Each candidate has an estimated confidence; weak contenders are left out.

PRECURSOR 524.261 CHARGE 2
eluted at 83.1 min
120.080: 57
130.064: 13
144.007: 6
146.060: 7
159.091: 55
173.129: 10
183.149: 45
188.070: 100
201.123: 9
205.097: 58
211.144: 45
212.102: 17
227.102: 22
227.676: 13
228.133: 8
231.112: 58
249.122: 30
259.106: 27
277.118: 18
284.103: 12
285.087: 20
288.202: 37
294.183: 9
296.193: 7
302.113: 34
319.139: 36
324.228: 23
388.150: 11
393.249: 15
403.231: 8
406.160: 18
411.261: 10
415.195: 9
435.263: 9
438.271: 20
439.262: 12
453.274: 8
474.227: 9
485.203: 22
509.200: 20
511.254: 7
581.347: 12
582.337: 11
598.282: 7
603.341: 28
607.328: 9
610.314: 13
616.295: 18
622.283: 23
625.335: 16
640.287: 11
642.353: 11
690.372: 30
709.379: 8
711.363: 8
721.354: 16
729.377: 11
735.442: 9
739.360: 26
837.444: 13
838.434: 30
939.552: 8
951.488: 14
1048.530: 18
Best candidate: EFEPLLNW
Posterior probability: 99%
Mods: none
Formula: C51H70N10O14
Monoisotopic mass: 1046.5073 Da
Matched intensity: 37%
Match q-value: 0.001
Protein: Endoplasmin (HSP90B1, P14625)
Protein's organism: Homo sapiens
Labelled peaks: 120.080 F immonium, 159.091 W immonium, 205.097 y1, 249.122 a2, 259.106 b2-H2O, 277.118 b2, 302.113 y2-NH3, 319.139 y2, 324.228 internal-PLL, 388.150 b3-H2O, 406.160 b3, 415.195 y3-NH3, 438.271 internal-PLLN, 485.203 b4-H2O, 598.282 b5-H2O, 616.295 b5, 625.335 y5-NH3, 642.353 y5, 711.363 b6-H2O, 729.377 b6

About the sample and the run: The sample comes from Homo sapiens. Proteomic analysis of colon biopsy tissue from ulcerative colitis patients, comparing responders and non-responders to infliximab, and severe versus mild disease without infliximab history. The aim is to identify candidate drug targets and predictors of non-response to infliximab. Experimental condition: material: colon biopsy tissue; clinical group: severe ulcerative colitis; treatment: none (no infliximab history). Protease for the digest: trypsin. Measured on Orbitrap Exploris 480 (HCD).